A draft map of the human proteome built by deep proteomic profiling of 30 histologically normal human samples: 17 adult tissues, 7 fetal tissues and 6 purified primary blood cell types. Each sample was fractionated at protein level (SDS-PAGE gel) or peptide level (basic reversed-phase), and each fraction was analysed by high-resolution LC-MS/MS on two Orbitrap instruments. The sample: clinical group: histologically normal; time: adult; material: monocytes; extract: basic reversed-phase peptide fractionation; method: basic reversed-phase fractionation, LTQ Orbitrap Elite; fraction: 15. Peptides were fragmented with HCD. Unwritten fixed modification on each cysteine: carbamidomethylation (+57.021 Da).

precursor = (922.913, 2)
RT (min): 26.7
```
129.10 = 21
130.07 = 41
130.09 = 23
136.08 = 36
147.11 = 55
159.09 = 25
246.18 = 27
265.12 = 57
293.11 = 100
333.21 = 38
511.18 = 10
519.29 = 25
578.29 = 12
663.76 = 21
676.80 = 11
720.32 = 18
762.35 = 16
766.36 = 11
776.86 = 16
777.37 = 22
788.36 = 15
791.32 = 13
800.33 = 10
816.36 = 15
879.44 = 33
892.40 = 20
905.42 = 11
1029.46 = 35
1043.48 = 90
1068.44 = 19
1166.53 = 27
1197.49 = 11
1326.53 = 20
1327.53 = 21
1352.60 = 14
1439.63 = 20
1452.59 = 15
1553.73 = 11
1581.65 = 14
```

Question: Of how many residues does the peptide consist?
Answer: The peptide has 15 residues.

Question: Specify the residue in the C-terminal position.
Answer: K, that is, lysine.

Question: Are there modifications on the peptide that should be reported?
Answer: No, nothing to report.

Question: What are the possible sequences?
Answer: YELSGEHHDEEWSVK (0.99)

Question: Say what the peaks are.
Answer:
ion	m/z
y1-H2O	129.10
y1-NH3	130.09
immonium Y	136.08
y1	147.11
immonium W	159.09
y2	246.18
a2	265.12
b2	293.11
y3	333.21
int HDEE	511.18
y4	519.29
b11^2	663.76
y11^2	676.80
y12^2	720.32
y13^2	776.86
y6	777.37
a7	788.36
b13-H2O^2	791.32
b13^2	800.33
b7	816.36
y7	892.40
y8	1029.46
b9	1068.44
y9	1166.53
b10	1197.49
b11	1326.53
b11+i	1327.53
y11	1352.60
y12	1439.63
b13-H2O	1581.65

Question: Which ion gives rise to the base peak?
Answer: Assignment for m/z 293.11: b2, i.e. the first 2 residues (YE), charge 1+.

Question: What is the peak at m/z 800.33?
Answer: Peak at m/z 800.33, assigned b13^2: the first 13 residues (YELSGEHHDEEWS), charge 2+.

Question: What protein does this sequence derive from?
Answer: Adenosine deaminase 2 (ADA2, Q9NZK5), residues 253 to 267.

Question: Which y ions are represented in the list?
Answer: y1, y2, y3, y4, y6, y7, y8, y9, y11, y12 and y13.